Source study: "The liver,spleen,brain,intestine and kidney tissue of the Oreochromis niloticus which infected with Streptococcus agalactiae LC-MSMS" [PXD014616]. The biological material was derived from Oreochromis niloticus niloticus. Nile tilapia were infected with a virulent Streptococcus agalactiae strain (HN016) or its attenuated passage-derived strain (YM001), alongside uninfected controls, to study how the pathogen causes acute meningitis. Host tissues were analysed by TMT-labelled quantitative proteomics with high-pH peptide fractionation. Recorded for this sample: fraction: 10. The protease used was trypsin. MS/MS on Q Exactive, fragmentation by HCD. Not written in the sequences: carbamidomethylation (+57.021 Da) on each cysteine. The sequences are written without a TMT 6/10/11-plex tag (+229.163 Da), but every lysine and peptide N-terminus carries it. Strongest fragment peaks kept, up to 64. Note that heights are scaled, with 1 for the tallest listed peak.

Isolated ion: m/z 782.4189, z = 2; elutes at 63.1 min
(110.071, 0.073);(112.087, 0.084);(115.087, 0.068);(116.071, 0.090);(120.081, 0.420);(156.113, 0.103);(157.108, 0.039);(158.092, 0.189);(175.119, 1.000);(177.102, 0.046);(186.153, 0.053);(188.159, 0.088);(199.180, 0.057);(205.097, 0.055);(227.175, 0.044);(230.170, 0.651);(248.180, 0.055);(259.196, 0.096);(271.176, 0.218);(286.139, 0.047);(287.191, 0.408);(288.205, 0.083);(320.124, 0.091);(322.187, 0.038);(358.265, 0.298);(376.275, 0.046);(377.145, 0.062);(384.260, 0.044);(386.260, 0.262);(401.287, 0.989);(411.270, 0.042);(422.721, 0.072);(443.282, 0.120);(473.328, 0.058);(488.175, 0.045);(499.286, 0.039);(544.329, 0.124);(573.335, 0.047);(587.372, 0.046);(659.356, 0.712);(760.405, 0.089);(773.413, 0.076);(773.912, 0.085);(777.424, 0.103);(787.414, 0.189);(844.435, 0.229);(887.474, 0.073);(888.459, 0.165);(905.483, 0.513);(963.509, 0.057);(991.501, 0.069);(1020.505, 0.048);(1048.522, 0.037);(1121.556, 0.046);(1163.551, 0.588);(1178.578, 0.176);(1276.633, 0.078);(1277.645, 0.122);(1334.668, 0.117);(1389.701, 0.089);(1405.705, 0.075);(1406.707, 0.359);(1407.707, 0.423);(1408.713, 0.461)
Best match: GVGTDQGFGDILR
Estimated confidence: 0.99
Modified residues: only the fixed ones
Molecular formula: C65[13C]4H111N18[15N]O22
Precursor mass error: -1.5 ppm
Matched intensity: 79%
Cleavages seen: 12 of 12
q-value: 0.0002
Protein match: S100/CaBP-9k-type calcium binding subdomain domain-containing protein (s100v2, A0A669D1W9)
Protein positions: 77-89
Species: Oreochromis niloticus
Observed mass: 1562.823 Da
Peak assignments:
  175.119 y1
  401.287 y3
  659.356 b5
  230.170 whole tag
  1163.551 b10
  905.483 y8
  120.081 F immonium
  287.191 b1
  358.265 a2
  386.260 b2
  844.435 b7
  271.176 y2-NH3
  787.414 b6
  158.092 y1-NH3
  1178.578 y11
  888.459 y8-NH3
  544.329 b4
  1277.645 y12
  443.282 b3
  777.424 y7
  259.196 a1
  320.124 internal-FGD
  760.405 y7-NH3
  773.912 p-NH3++
  112.087 R-NH3 immonium
  288.205 y2
  1276.633 b11
  773.413 p-H2O++
  887.474 y8-H2O
  991.501 b8
  377.145 internal-GFGD
  199.180 internal-IL-CO
  963.509 a8
  205.097 internal-GF
  1020.505 y9
  286.139 internal-GDI
  573.335 y5
  177.102 internal-GF-CO
  1121.556 y10
  227.175 internal-IL
  384.260 y3-NH3
  157.108 y1-H2O
  499.286 y4-NH3
  1048.522 b9